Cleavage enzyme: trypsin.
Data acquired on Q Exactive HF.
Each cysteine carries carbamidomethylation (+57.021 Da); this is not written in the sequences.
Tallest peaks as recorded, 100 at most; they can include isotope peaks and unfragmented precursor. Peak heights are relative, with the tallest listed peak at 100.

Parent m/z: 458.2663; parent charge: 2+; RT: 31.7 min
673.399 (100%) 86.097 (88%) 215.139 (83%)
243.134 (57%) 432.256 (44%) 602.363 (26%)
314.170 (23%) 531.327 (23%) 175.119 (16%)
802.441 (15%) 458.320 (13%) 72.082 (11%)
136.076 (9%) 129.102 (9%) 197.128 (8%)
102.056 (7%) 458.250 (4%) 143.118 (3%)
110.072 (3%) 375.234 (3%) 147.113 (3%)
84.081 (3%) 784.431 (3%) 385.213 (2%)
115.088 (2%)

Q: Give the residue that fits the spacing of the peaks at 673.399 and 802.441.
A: The two peaks differ by 129.042; this matches glutamate (E), residue mass 129.043.

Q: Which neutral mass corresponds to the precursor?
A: 914.518 Da, where the mass equals 2 times (m/z − 1.00728).

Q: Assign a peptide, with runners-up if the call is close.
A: LEAAVGTVR
Assignment confidence: 99%
Alternatives: none in contention

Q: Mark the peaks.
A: 72.082: Imm-V; 86.097: Imm-L/I; 102.056: Imm-E; 175.119: y1; 215.139: a2; 243.134: b2; 314.170: b3; 375.234: y3; 432.256: y4; 531.327: y5; 602.363: y6; 673.399: y7; 784.431: y8-18; 802.441: y8

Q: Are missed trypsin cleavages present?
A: Count: 0.